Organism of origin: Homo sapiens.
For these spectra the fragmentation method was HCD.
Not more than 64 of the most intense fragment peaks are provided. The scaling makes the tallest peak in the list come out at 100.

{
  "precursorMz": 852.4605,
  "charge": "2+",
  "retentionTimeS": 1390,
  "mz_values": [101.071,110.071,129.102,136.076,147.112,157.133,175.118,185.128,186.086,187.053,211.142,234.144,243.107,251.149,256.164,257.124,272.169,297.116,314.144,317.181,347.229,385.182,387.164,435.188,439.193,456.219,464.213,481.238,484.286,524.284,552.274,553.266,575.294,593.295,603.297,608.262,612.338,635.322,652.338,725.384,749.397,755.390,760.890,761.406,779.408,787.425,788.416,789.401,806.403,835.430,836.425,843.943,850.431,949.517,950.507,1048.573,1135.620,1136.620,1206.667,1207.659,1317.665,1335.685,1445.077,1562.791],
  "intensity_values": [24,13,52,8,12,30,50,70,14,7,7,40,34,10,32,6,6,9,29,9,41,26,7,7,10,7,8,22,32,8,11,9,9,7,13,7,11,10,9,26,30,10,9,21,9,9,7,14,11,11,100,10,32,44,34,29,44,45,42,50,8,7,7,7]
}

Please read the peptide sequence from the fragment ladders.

In neutral form, the 2+ precursor at m/z 852.4605 has a mass of 1702.906 Da.

y-ion ladder, read starting at the C-terminus, from H2O plus a proton (19.018):
y1 147.112: +128.094 = K
y2 234.144: +87.032 = S
y3 347.229: +113.085 = L/I
y4 484.286: +137.057 = H
y5 612.338: +128.052 = Q
y6 749.397: +137.059 = H
y7 836.425: +87.028 = S
y8 949.517: +113.092 = L/I
y9 1048.573: +99.056 = V
y10 1135.620: +87.047 = S
y11 1206.667: +71.047 = A
What is left from the last y ion to MH+: 497.25 = an unread stretch

b series, read from the N-terminus, starting from a proton (1.007):
b2 185.128: +184.121 = a gap that fits A + L/I (order open)
b3 256.164: +71.036 = A

Given the precursor mass, the b ion at 256.164 and the y ion at 1206.667 break bonds that are 242.09 apart: a gap that fits N + Q (order open)

Putting the steps together: <gap 184.121>A<gap 242.09>ASVLSHQHLSK. This is not a full sequence. L = Leu or Ile.

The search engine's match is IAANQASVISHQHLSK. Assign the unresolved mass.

184.121 = IA (calculated 184.121)
242.09 = NQ (calculated 242.102)
Total: 1702.911 Da calculated, 1702.906 Da from the precursor.

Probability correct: 99%
Peaks accounted for: 147.112 y1 +K; 234.144 y2 +S; 347.229 y3 +L; 484.286 y4 +H; 612.338 y5 +Q; 749.397 y6 +H; 836.425 y7 +S; 949.517 y8 +I; 1048.573 y9 +V; 1135.620 y10 +S; 1206.667 y11 +A; 185.128 b2 +IA; 256.164 b3 +A; 779.408 b15^2; 129.102 y1-H2O; 481.238 b5-NH3; 552.274 b6-NH3; 157.133 a2; 843.943 parent-NH3^2; 186.086 internal AN; 243.107 internal NQ; 251.149 internal HL; 257.124 internal AAN; 314.144 internal ANQ; 385.182 internal AANQ; 101.071 immonium Q; 110.071 immonium H; 1136.620 y10+i; 1207.659 y11+i